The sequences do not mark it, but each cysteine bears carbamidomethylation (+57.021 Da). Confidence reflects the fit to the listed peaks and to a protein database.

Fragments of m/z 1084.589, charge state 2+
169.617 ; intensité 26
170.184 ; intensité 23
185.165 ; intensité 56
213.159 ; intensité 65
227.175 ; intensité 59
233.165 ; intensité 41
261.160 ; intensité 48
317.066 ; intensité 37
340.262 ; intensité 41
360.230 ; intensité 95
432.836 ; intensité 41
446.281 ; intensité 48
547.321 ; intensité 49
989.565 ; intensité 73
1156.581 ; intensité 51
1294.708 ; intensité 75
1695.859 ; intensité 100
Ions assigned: 446.281 (y3 +WLK); 547.321 (y4 +T); 989.565 (y8); 1294.708 (y11 +TGF); 1695.859 (y15); 213.159 (b2 +LV); 360.230 (b3 +F); 185.165 (a2); 233.165 (internal-FL-CO); 261.160 (internal-FL)
Potential peptides:
1. LVFLGDQTTGFSLELTWLK, probability 90%
Elemental formula: C103H158N22O29
Theoretical neutral mass: 2167.1565 Da
Share of listed intensity explained: 70%
Bonds covered: 7 of 18
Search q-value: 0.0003
Organism: Anaerostipes caccae
Measured neutral mass: 2167.163 Da

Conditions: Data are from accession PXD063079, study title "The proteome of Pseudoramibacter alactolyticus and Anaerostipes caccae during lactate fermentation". The study's record names Anaerostipes caccae and Pseudoramibacter alactolyticus. Conditions of this sample: material: cells; time: mid-exponential phase. The digesting enzyme was trypsin. Measured on Q Exactive (HCD).